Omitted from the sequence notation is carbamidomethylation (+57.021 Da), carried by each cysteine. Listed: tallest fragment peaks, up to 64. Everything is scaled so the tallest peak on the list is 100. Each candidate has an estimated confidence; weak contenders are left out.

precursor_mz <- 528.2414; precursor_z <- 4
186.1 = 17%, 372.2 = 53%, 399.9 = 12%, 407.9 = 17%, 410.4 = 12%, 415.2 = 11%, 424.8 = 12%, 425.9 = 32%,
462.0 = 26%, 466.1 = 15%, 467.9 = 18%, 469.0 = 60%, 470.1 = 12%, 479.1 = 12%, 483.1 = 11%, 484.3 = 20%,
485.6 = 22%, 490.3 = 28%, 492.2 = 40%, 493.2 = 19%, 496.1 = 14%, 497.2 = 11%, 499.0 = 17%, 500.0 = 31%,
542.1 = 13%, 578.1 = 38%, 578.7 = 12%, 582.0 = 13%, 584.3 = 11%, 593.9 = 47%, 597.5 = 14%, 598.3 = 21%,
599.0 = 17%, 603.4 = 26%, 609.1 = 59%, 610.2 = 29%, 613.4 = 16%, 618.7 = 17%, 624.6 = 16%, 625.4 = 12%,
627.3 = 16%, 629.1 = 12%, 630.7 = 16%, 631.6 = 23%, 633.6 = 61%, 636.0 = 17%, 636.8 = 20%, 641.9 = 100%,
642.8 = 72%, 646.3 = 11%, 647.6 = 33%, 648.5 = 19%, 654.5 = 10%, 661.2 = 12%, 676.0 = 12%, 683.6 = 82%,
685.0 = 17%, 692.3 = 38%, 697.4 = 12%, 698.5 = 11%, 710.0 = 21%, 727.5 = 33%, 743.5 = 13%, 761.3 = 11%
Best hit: GQVGGDVNVEMDAAPGVDLSR plus an aluminium ion in place of three protons (+23.958 Da), site not determined
ID confidence: possible
Runners-up: nothing close
Observed mass: 2108.936 Da
Fragment annotation:
186.1 = 17% b2, 372.2 = 53% y7^2, 399.9 = 12% none, 407.9 = 17% none, 410.4 = 12% none, 415.2 = 11% none, 424.8 = 12% none, 425.9 = 32% none,
462.0 = 26% none, 466.1 = 15% none, 467.9 = 18% none, 469.0 = 60% none, 470.1 = 12% none, 479.1 = 12% none, 483.1 = 11% none, 484.3 = 20% none,
485.6 = 22% none, 490.3 = 28% y4, 492.2 = 40% none, 493.2 = 19% none, 496.1 = 14% none, 497.2 = 11% none, 499.0 = 17% none, 500.0 = 31% none,
542.1 = 13% none, 578.1 = 38% y11^2, 578.7 = 12% none, 582.0 = 13% none, 584.3 = 11% none, 593.9 = 47% none, 597.5 = 14% none, 598.3 = 21% none,
599.0 = 17% none, 603.4 = 26% none, 609.1 = 59% none, 610.2 = 29% none, 613.4 = 16% b7 or b12^2, 618.7 = 17% none, 624.6 = 16% none, 625.4 = 12% none,
627.3 = 16% none, 629.1 = 12% none, 630.7 = 16% none, 631.6 = 23% none, 633.6 = 61% none, 636.0 = 17% none, 636.8 = 20% none, 641.9 = 100% none,
642.8 = 72% none, 646.3 = 11% y6, 647.6 = 33% none, 648.5 = 19% none, 654.5 = 10% none, 661.2 = 12% none, 676.0 = 12% none, 683.6 = 82% none,
685.0 = 17% none, 692.3 = 38% y13^2, 697.4 = 12% none, 698.5 = 11% none, 710.0 = 21% none, 727.5 = 33% b8, 743.5 = 13% y7, 761.3 = 11% b16^2

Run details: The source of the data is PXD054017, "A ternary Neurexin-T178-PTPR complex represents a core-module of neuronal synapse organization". The study's record names Mus musculus and Rattus norvegicus. Experimental condition: material: brain membrane fraction; genotype: HA-NLGN1 knock-in; treatment: affinity purification with anti-HA-NLGN1; method: Orbitrap Elite, CID top10. Protease used: trypsin. Fragment m/z values are accurate only to about 0.5.